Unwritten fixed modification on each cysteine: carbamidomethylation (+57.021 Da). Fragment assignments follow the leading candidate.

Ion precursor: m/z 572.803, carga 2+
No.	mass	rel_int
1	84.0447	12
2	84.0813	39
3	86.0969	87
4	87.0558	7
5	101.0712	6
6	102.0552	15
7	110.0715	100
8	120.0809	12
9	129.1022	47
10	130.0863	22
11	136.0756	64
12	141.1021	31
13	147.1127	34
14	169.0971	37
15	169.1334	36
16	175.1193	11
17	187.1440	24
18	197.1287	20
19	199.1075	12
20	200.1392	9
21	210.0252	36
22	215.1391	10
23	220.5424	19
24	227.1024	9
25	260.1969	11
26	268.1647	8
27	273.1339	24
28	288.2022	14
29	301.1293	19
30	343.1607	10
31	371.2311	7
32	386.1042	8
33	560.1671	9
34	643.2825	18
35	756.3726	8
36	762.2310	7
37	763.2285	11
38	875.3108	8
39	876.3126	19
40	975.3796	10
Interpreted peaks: 84.0447 [imm E-H2O], 84.0813 [imm K-NH3], 86.0969 [imm L/I], 87.0558 [imm N], 102.0552 [imm E], 110.0715 [imm H], 129.1022 [y(1)-H2O], 130.0863 [y(1)-NH3], 136.0756 [imm Y], 147.1127 [y(1)], 260.1969 [y(2)], 273.1339 [a(2)], 301.1293 [b(2)], 343.1607 [internal-IDN], 371.2311 [y(3)-H2O], 643.2825 [b(5)], 756.3726 [b(6)]
Best match: HYIDNIEIK [0.99]
Formula: C52H81N13O16; Monoisotopic mass: 1143.5924 Da; Intensity explained: 59%; Cleavages seen: 5 of 8; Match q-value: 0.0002; Species: Plasmodium falciparum; Measured neutral mass: 1143.591 Da; Order taken from the database: H1-Y2, I3-N5

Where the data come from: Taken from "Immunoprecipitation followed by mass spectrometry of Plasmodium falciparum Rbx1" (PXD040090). The sample was obtained from Plasmodium falciparum 3D7. Sample conditions: genotype: episomal PfRbx1-myc expression; treatment: Myc-Trap immunoprecipitation; extract: anti-Myc immunoprecipitate eluate. Proteins were digested with trypsin. Setup: Q Exactive HF, HCD.